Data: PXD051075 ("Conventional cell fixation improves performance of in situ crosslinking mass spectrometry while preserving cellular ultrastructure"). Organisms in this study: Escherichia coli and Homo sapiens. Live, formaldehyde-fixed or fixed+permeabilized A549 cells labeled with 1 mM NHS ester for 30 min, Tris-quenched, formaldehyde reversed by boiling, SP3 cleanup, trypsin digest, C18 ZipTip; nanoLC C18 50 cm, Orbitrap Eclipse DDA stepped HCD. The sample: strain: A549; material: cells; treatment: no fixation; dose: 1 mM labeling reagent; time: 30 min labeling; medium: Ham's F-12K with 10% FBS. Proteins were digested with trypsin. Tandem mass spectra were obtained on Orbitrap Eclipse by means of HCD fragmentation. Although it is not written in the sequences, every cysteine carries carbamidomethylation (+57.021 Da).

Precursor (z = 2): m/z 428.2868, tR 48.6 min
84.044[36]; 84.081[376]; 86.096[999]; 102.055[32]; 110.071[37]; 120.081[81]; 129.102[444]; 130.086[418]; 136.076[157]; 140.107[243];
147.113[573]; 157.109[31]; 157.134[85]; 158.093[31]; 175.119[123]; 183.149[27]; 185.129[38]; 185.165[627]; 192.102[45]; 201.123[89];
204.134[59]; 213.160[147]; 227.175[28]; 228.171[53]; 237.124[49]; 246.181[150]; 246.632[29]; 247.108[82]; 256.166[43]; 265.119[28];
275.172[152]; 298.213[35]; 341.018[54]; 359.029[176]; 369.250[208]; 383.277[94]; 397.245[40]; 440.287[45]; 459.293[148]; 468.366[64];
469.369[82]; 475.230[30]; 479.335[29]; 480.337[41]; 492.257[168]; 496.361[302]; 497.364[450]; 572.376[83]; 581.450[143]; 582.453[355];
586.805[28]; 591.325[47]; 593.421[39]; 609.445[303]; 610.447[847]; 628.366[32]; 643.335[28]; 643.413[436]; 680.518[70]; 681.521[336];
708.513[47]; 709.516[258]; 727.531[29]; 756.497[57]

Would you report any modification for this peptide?
Yes, the peptide is modified: propionylation on K5.

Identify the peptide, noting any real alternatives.
VIALK(prop)AGK - highly likely

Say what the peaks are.
ion	m/z
Imm-K-NH3	84.08
Imm-L/I	86.10
y1-H2O	129.10
y1-NH3	130.09
y1	147.11
a2	185.17
y2	204.13
b2	213.16
y3	275.17
internal IAL	298.21
internal ALK(prop)	369.25
internal ALK(prop)A	440.29
y4	459.29
y5	572.38
y6	643.41
y7	756.50